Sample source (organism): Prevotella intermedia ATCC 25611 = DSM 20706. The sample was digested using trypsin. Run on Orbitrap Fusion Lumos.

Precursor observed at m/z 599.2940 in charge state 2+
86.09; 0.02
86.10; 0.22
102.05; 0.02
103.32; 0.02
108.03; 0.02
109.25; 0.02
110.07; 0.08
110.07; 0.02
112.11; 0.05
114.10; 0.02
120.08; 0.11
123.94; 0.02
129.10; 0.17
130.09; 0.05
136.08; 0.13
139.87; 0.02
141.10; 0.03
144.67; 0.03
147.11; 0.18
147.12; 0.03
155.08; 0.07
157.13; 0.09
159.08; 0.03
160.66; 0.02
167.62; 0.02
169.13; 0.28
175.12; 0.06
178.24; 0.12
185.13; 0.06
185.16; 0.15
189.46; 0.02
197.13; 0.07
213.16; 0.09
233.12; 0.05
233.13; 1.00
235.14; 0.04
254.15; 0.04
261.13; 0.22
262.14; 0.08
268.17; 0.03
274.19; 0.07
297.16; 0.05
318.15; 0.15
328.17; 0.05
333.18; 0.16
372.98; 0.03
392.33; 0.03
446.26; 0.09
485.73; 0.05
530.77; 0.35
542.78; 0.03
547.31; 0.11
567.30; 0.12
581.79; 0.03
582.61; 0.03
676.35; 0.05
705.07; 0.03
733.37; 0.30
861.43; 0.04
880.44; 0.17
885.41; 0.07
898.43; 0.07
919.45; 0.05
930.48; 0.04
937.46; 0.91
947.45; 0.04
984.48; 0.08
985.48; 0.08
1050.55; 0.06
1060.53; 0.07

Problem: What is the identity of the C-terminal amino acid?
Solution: Lysine [K].

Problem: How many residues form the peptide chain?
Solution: Number of residues: 11.

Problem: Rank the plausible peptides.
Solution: {"M[+15.9949]IGFGETIADK": "almost certain"}

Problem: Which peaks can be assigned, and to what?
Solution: Imm-L/I at 86.10; Imm-E at 102.05; Imm-F at 120.08; y1-H2O at 129.10; y1-NH3 at 130.09; y1 at 147.11; int. IA-CO at 157.13; int. IA at 185.13; b2-CH4SO at 197.13; a2 at 233.13; b3-CH4SO at 254.15; b2 at 261.13; y2 at 262.14; b3 at 318.15; y3 at 333.18; y4 at 446.26; y5 at 547.31; precursor-CH4SO^2 at 567.30; y6 at 676.35; y7 at 733.37; y8 at 880.44; y9-H2O at 919.45; y9 at 937.46; y10 at 1050.55

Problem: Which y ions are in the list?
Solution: y1, y2, y3, y4, y5, y6, y7, y8, y9 and y10.